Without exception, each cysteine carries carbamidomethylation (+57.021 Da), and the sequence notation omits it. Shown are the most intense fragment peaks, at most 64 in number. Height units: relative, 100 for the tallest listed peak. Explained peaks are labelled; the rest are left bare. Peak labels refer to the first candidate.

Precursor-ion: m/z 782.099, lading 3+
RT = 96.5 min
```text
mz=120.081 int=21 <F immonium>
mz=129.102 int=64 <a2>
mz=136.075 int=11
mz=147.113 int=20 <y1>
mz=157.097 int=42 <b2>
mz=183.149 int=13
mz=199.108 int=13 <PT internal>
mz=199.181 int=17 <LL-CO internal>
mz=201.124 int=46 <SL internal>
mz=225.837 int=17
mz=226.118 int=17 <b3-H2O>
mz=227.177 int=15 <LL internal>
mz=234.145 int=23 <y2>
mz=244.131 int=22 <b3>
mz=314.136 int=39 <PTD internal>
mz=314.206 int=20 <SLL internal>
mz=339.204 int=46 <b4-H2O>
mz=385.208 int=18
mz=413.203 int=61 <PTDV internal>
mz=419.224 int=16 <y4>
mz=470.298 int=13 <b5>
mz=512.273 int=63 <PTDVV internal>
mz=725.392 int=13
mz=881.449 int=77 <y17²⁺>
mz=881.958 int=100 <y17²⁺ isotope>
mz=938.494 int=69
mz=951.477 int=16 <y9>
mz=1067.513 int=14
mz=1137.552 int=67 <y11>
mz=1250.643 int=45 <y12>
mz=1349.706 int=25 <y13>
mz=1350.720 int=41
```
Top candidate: GVSLLLPTDVVIADKFAADANSK
Assignment confidence: 0.99
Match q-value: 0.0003
Protein match: Phosphoglycerate kinase (A0A3Q7HGJ9)
Protein's organism: Solanum lycopersicum
Observed mass: 2343.275 Da

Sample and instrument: The specimen is from Solanum lycopersicum. Experimental condition: strain: Micro-Tom; material: stamens from 10 mm floral buds. Peptides were produced with trypsin as the protease. The data come from Q Exactive.